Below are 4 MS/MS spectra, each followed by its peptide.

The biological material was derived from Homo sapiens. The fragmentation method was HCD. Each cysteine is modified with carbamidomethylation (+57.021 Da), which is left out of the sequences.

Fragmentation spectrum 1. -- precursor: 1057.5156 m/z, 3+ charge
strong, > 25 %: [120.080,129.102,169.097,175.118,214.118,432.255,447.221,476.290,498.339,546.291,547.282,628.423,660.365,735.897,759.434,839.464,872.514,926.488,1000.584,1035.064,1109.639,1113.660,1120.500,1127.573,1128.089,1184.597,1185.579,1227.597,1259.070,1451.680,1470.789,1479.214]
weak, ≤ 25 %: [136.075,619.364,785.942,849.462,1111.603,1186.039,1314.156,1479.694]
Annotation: 175.12 y1 | 214.12 b2 | 432.26 y3 | 547.28 y4 | 660.37 y5 | 735.90 y12++ | 759.43 y6 | 849.46 y14++ | 872.51 y7 | 1000.58 y8 | 1113.66 y9 | 1127.57 y19++ | 1184.60 y20++ | 1470.79 y12
Candidate peptides:
#1 VNGGTDEENGEELQQVNNELQLVLDKER picked at isotope +1 [highly likely]
Protein match: Doublecortin domain-containing protein 2 (DCDC2, Q9UHG0); Precursor neutral mass: 3169.525 Da (M+1 peak)

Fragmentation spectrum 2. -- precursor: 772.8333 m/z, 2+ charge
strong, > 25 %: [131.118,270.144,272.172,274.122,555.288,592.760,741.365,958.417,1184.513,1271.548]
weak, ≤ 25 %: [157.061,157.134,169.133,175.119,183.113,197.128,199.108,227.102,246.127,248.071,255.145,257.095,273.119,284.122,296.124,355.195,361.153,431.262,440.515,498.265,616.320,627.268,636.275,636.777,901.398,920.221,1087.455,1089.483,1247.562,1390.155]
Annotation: 175.12 y1 | 199.11 PE-CO internal | 227.10 PE internal | 246.13 a2 | 248.07 CS internal | 255.15 y2-NH3 | 272.17 y2 | 274.12 b2 | 284.12 PEG internal | 361.15 b3 | 498.27 y4 | 555.29 y5 | 592.76 y10++ | 627.27 y11-H2O++ | 636.28 y11++ | 636.78 y11++ isotope | 741.37 y6 | 901.40 y7 | 958.42 y8 | 1087.46 y9 | 1184.51 y10 | 1271.55 y11
Candidate peptides:
#1 LCSPEGCWGPEPR [almost certain]
Protein match: Epidermal growth factor receptor (EGFR, P00533); Precursor neutral mass: 1543.652 Da

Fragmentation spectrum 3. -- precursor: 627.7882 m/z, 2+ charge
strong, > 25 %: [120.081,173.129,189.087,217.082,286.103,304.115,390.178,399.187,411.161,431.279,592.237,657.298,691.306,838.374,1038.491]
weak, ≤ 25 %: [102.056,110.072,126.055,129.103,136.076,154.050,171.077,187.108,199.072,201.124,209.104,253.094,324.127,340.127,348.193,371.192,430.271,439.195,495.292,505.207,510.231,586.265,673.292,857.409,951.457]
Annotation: 102.06 imm. E | 110.07 imm. H | 120.08 imm. F | 136.08 imm. Y | 173.13 SL-CO internal | 187.11 VS internal | 189.09 a2 | 199.07 b2-H2O | 201.12 SL internal | 209.10 HA internal | 217.08 b2 | 253.09 N(deam)H internal | 286.10 b3-H2O | 304.12 b3 | 340.13 SN(deam)H internal | 348.19 SLF internal | 390.18 y3 | 399.19 b4-H2O | 411.16 SN(deam)HA internal | 439.20 VSN(deam)H internal | 505.21 y4 | 592.24 y5 | 673.29 y6-H2O | 691.31 y6 | 838.37 y7 | 951.46 y8 | 1038.49 y9
Candidate peptides:
#1 SESLFVSN(deam)HAY [almost certain]
Protein match: Fructose-bisphosphate aldolase A (ALDOA, P04075); Precursor neutral mass: 1253.562 Da

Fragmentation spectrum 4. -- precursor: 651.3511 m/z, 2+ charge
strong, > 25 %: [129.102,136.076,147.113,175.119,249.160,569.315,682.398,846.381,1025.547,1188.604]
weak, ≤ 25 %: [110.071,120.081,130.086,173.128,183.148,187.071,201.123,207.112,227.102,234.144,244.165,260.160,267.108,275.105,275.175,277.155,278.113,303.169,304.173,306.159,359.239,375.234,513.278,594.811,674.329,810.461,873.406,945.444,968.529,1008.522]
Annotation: 110.07 imm. H | 136.08 imm. Y | 173.13 SI-CO internal | 175.12 y1 | 201.12 SI internal | 249.16 a2 | 277.16 b2 | 278.11 YGG internal | 375.23 y3 | 513.28 y10++ | 569.32 y5 | 594.81 y11++ | 682.40 y6 | 810.46 y7 | 968.53 y9 | 1008.52 y10-NH3 | 1025.55 y10 | 1188.60 y11
Candidate peptides:
#1 IYGGTQLGHSIR [almost certain]
Protein match: Probable ATP-dependent RNA helicase DDX4 (DDX4, Q9NQI0); Precursor neutral mass: 1300.688 Da